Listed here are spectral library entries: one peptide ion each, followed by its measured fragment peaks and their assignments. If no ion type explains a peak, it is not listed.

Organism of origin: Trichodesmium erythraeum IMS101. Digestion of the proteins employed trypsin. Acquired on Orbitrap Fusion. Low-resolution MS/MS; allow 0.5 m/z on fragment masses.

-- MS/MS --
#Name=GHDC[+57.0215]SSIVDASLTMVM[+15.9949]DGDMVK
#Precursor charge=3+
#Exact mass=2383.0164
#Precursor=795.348
1) 147.1, int 241 "y1"
2) 377.2, int 205 "y3"
3) 549.3, int 474 "y5"
4) 644.2, int 430 "b6"
5) 664.3, int 354 "y6"
6) 665.2, int 203 "y6 M+1"
7) 739.3, int 437 "b7-H2O"
8) 757.3, int 1000 "b7"
9) 758.3, int 456 "b7 M+1"
10) 811.3, int 471 "y7"
11) 856.3, int 668 "b8"
12) 857.3, int 203 "b8 M+1"
13) 910.4, int 500 "y8"
14) 971.3, int 338 "b9"
15) 1041.4, int 300 "y9"
16) 1042.4, int 419 "b10"
17) 1043.5, int 252 "b10 M+1"
18) 1142.5, int 457 "y10"
19) 1143.4, int 294 "y10 M+1"
Certainty: 99%

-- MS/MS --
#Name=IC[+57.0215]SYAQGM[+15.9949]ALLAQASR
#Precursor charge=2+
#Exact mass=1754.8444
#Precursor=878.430
1) 136.1, int 320 "imm. Y"
2) 175.1, int 415 "y1"
3) 274.1, int 420 "b2"
4) 343.1, int 361 "b3-H2O"
5) 361.1, int 378 "b3"
6) 532.3, int 709 "y5"
7) 533.3, int 262 "y5 M+1"
8) 645.4, int 600 "y6"
9) 758.4, int 539 "y7"
10) 829.4, int 1000 "y8"
11) 830.5, int 575 "y8 M+1"
12) 1033.4, int 268 "y10"
13) 1161.5, int 412 "y11"
Certainty: 99%